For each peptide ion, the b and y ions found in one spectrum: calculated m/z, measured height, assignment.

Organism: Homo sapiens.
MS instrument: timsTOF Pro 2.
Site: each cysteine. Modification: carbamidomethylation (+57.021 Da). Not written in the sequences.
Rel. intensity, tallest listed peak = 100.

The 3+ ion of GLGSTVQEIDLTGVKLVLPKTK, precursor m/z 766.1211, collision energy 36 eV
343.234 = 75 y(6)(2+)
416.214 = 60 b(5)
463.823 = 55 y(8)(2+)
473.308 = 55 y(4)
515.282 = 41 b(6)
586.392 = 70 y(5)
592.392 = 100 y(11)(2+)
643.341 = 59 b(7)
648.934 = 61 y(12)(2+)
685.461 = 70 y(6)
706.448 = 69 y(13)(2+)
762.990 = 88 y(14)(2+)
798.545 = 55 y(7)
827.511 = 89 y(15)(2+)
891.540 = 84 y(16)(2+)
926.640 = 27 y(8)
941.075 = 79 y(17)(2+)
991.598 = 97 y(18)(2+)
1000.495 = 68 b(10)
1025.708 = 82 y(9)
1035.115 = 84 y(19)(2+)
1063.625 = 45 y(20)(2+)
1082.730 = 45 y(10)
1183.777 = 50 y(11)

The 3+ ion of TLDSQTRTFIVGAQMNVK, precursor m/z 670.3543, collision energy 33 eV
360.224 = 12 y(3)
491.265 = 35 y(4)
525.764 = 53 b(9)(2+)
582.306 = 37 b(10)(2+)
619.323 = 40 y(5)
631.841 = 49 b(11)(2+)
646.304 = 39 b(6)
660.351 = 34 b(12)(2+)
690.360 = 81 y(6)
732.903 = 48 y(13)(2+)
747.382 = 66 y(7)
796.932 = 39 y(14)(2+)
802.405 = 21 b(7)
840.448 = 31 y(15)(2+)
846.450 = 29 y(8)
897.962 = 100 y(16)(2+)
903.453 = 32 b(8)
954.504 = 45 y(17)(2+)
959.534 = 33 y(9)
1050.521 = 38 b(9)
1163.605 = 30 b(10)

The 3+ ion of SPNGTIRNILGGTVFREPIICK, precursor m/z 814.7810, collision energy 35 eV
307.143 = 100 y(2)
420.228 = 60 y(3)
420.720 = 87 b(8)(2+)
533.312 = 54 y(4)
630.364 = 76 y(5)
688.871 = 90 y(12)(2+)
745.413 = 59 y(13)(2+)
840.432 = 61 b(8)
842.468 = 63 b(16)(2+)
906.989 = 48 b(17)(2+)
953.516 = 44 b(9)
955.516 = 71 b(18)(2+)
1012.058 = 78 b(19)(2+)
1068.600 = 41 b(20)(2+)
1072.604 = 77 y(19)(2+)

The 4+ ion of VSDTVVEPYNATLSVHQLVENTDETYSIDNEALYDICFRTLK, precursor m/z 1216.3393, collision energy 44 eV
403.182 = 48 b(4)
502.251 = 43 b(5)
601.319 = 100 b(6)
730.362 = 36 b(7)
764.895 = 57 y(12)(2+)
1027.034 = 64 b(19)(2+)
1276.606 = 47 b(12)

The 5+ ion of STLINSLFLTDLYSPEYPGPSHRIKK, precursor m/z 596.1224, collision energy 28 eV
510.309 = 92 y(9)(2+)
704.888 = 56 y(12)(2+)
729.414 = 68 b(7)
748.404 = 75 y(13)(2+)
829.936 = 100 y(14)(2+)
994.515 = 40 y(17)(2+)
1205.641 = 45 b(11)